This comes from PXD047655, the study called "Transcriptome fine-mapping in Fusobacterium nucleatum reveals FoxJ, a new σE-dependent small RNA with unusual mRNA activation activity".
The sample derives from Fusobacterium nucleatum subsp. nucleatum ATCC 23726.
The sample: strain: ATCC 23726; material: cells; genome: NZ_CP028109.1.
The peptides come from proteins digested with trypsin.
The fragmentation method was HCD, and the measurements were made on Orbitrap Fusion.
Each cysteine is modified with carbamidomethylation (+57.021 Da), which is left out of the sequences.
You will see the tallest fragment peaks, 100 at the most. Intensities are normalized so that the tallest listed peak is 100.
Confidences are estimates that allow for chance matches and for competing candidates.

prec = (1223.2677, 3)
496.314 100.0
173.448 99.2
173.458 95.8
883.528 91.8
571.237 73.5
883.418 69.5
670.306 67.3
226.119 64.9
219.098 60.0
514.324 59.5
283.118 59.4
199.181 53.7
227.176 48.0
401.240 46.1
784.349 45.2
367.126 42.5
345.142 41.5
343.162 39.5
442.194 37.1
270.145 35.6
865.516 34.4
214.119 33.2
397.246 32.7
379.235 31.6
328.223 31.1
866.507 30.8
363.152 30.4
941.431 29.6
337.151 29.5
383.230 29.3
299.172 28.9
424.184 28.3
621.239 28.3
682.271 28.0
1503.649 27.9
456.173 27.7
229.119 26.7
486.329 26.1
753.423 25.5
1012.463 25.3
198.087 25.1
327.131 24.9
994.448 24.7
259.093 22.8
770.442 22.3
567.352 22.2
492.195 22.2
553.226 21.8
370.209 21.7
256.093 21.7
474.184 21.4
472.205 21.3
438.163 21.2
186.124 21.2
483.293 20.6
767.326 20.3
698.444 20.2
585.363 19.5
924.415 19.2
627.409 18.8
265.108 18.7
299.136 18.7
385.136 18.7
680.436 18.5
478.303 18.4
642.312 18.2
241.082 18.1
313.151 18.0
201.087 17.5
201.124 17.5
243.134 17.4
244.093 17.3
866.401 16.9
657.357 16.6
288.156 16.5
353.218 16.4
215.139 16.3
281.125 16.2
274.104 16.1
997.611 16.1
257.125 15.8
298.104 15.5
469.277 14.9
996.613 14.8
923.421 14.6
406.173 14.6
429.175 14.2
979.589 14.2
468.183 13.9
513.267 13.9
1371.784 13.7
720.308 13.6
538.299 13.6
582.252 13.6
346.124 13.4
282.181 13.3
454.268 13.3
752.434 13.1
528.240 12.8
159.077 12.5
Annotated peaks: 219.10 y2, 363.15 y4, 492.20 y5, 621.24 y6, 720.31 y7, 1503.65 y14, 227.18 b2, 328.22 b3, 514.32 b5, 627.41 b6, 698.44 b7, 883.53 b9, 996.61 b10, 201.09 y2-H2O, 345.14 y4-H2O, 474.18 y5-H2O, 397.25 b4-H2O, 496.31 b5-H2O, 680.44 b7-H2O, 865.52 b9-H2O, 866.51 b9-NH3, 979.59 b10-NH3, 199.18 a2, 486.33 a5, 256.09 internal-EGS-H2O, 257.13 internal-ANA, 270.15 internal-TSV-H2O, 274.10 internal-EGS, 288.16 internal-TSV, 299.17 internal-IAN, 313.15 internal-PQS, 343.16 internal-ENV, 346.12 internal-SEE, 370.21 internal-IANA, 401.24 internal-ITSV, 429.18 internal-EGNQ, 442.19 internal-EPQS, 472.21 internal-ENVE, 571.24 internal-PQSEE, 670.31 internal-PQSEEV, 997.61 b10 iso1
Sequences that fit:
1. LITSVIANAIVEGNQGIENVEPQSEEVNVEEGSAE [high, 90%]
Modifications: none
Elemental formula: C154H251N41O62
Explained intensity: 47%
Cleavages seen: 13 of 34
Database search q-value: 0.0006
Protein: Small ribosomal subunit protein uS2 (rpsB, Q8RIH7)
Protein positions: 213-247
Residues the ladder does not order: S4-V5, N8-A9, V11-E21, P22-N28, G32-S33, A34-E35